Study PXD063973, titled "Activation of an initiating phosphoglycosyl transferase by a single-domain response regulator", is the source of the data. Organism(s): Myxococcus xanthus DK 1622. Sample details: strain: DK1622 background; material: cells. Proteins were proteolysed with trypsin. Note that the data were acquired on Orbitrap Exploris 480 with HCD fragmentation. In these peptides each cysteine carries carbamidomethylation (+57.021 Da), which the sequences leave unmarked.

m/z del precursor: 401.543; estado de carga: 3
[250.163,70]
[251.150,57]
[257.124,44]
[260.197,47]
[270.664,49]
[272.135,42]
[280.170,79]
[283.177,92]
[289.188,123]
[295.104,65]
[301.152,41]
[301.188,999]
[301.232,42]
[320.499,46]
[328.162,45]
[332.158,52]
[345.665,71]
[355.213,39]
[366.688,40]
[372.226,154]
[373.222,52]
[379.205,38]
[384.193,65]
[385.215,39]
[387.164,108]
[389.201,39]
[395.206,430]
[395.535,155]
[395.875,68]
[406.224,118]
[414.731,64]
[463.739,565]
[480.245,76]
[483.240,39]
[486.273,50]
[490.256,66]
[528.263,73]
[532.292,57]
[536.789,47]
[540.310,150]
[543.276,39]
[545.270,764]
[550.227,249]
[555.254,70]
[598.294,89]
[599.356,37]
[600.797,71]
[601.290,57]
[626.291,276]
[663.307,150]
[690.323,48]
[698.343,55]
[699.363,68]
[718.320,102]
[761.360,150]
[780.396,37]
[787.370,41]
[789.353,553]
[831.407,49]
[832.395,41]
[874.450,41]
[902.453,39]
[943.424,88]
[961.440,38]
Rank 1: LYDRDPAAPGK
Reliability: 99%
Next best: -
Chemical formula: C53H83N15O17 | Calculated monoisotopic mass: 1201.6091 Da | Intensity explained: 50% | Cleavages seen: 6 of 10 | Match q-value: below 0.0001 | Organism: Myxococcus xanthus | Stretches of unproven order: R4-D5, P6-A7, P9-K11
Identified fragments:
[250.163,70] (unassigned)
[251.150,57] (unassigned)
[257.124,44] (unassigned)
[260.197,47] (unassigned)
[270.664,49] (y6²⁺)
[272.135,42] (int(DR))
[280.170,79] (unassigned)
[283.177,92] (y3-H2O)
[289.188,123] (unassigned)
[295.104,65] (unassigned)
[301.152,41] (unassigned)
[301.188,999] (y3)
[301.232,42] (unassigned)
[320.499,46] (unassigned)
[328.162,45] (unassigned)
[332.158,52] (b5²⁺)
[345.665,71] (unassigned)
[355.213,39] (unassigned)
[366.688,40] (unassigned)
[372.226,154] (y4)
[373.222,52] (unassigned)
[379.205,38] (unassigned)
[384.193,65] (unassigned)
[385.215,39] (unassigned)
[387.164,108] (int(DRD))
[389.201,39] (unassigned)
[395.206,430] (unassigned)
[395.535,155] (precursor-H2O³⁺)
[395.875,68] (precursor-NH3³⁺)
[406.224,118] (y8²⁺)
[414.731,64] (unassigned)
[463.739,565] (y9²⁺)
[480.245,76] (unassigned)
[483.240,39] (unassigned)
[486.273,50] (unassigned)
[490.256,66] (unassigned)
[528.263,73] (unassigned)
[532.292,57] (unassigned)
[536.789,47] (unassigned)
[540.310,150] (y6)
[543.276,39] (unassigned)
[545.270,764] (y10²⁺)
[550.227,249] (int(YDRD))
[555.254,70] (unassigned)
[598.294,89] (unassigned)
[599.356,37] (unassigned)
[600.797,71] (unassigned)
[601.290,57] (unassigned)
[626.291,276] (unassigned)
[663.307,150] (b5)
[690.323,48] (unassigned)
[698.343,55] (unassigned)
[699.363,68] (unassigned)
[718.320,102] (unassigned)
[761.360,150] (unassigned)
[780.396,37] (unassigned)
[787.370,41] (unassigned)
[789.353,553] (unassigned)
[831.407,49] (b7)
[832.395,41] (unassigned)
[874.450,41] (unassigned)
[902.453,39] (b8)
[943.424,88] (unassigned)
[961.440,38] (unassigned)